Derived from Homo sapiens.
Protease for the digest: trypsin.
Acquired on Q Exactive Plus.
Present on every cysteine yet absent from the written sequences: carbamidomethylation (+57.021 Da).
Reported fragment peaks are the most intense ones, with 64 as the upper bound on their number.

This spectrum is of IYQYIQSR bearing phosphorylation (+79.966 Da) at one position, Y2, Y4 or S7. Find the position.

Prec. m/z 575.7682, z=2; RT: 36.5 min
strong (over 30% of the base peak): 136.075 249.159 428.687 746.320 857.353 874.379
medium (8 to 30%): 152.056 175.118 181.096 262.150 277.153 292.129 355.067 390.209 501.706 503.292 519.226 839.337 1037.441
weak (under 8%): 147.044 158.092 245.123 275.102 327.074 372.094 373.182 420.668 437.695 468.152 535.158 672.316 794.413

Site = Y4; peptide = IYQY[Phospho]IQSR. Take b(2) at 277.153, y(5) at 746.320 and y(6) at 874.379: this evidence fits Y4 and not Y2. The observation of y(2) at 262.150, y(3) at 390.209 and y(4) at 503.292 is consistent with Y4 and inconsistent with S7.

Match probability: 99%
Interpreted peaks:
  136.075 immonium Y
  158.092 y(1)-17
  175.118 y(1)
  245.123 y(2)-17
  249.159 a(2)
  262.150 y(2)
  277.153 b(2)
  292.129 internal-YQ
  372.094 internal-QY[Phospho]
  373.182 y(3)-17
  390.209 y(3)
  428.687 y(6)-18^2
  437.695 y(6)^2
  503.292 y(4)
  519.226 y(7)^2
  535.158 internal-YQY[Phospho]
  746.320 y(5)
  857.353 y(6)-17
  874.379 y(6)
  1037.441 y(7)